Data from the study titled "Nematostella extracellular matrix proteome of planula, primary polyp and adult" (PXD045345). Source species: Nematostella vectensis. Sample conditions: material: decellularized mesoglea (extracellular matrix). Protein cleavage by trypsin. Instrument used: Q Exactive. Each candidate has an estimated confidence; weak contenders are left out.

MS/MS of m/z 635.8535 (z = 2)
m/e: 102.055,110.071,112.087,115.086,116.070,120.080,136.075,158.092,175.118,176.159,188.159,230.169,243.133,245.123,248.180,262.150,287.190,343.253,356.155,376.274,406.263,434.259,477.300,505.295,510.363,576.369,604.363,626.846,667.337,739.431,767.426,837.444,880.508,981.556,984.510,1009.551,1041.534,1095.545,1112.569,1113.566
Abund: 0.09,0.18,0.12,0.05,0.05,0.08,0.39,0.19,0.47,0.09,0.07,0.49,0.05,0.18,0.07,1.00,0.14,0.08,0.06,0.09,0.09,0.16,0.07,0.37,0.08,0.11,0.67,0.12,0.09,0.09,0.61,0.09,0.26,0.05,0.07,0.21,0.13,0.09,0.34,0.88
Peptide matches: {"(+229.16)-GFAVYLESR": 0.99}
Modifications: a TMT 6/10/11-plex tag on the N-terminus
Explained intensity: 73%
Bond coverage: 8 of 8
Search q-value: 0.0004
Protein match: Macrophage mannose receptor 1-like (NEMVEDRAFT_v1g196785, A7RGD7)
Ion assignments: 262.15 [y2]; 604.36 [b4]; 767.43 [b5]; 230.17 [intact tag]; 175.12 [y1]; 136.08 [imm Y]; 505.30 [b3]; 880.51 [b6]; 1009.55 [b7]; 158.09 [y1-NH3]; 245.12 [y2-NH3]; 434.26 [b2]; 287.19 [b1]; 112.09 [imm R-NH3]; 626.85 [p-H2O²⁺]; 576.37 [a4]; 739.43 [a5]; 406.26 [a2]; 667.34 [y5]; 837.44 [y7]; 102.06 [imm E]; 120.08 [imm F]; 477.30 [a3]; 984.51 [y8]; 243.13 [LE internal]; 981.56 [a7]